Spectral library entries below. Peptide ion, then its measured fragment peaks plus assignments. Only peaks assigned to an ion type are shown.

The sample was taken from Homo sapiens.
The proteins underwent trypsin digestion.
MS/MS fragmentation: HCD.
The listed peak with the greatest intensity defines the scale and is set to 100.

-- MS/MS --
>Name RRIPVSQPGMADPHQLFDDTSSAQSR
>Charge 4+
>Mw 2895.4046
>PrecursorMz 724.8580
(207.12,2) = int. PH-CO
(235.12,19) = int. PH
(266.12,1) = int. HQ
(363.18,7) = int. PHQ
(419.26,2) = b(7) 2+
(472.19,4) = int. PGMAD
(476.26,4) = int. PHQL
(514.94,1) = b(14) 3+
(515.28,2) = b(14) 3+ 13C
(557.62,4) = b(15) 3+
(561.82,1) = b(10) 2+
(595.32,1) = b(16) 3+
(597.33,1) = b(11) 2+
(623.33,2) = int. PHQLF
(635.31,3) = y(6)
(645.84,1) = b(12)-H2O 2+
(646.33,3) = b(12)-NH3 2+
(654.85,100) = b(12) 2+
(668.81,1) = y(12)-H2O 2+
(703.38,3) = b(13) 2+
(736.36,6) = y(7)
(738.35,3) = int. PHQLFD
(746.34,5) = y(13) 2+
(771.90,3) = b(14) 2+
(785.87,2) = y(14)-H2O 2+
(786.36,4) = y(14)-NH3 2+
(794.87,19) = y(14) 2+
(820.49,2) = b(7)-NH3
(851.38,7) = y(8)
(966.41,9) = y(9)
(1113.48,15) = y(10)
(1226.56,14) = y(11)
(1336.61,2) = y(12)-H2O
(1337.60,5) = y(12)-NH3
(1354.62,10) = y(12)
Posterior probability: 0.99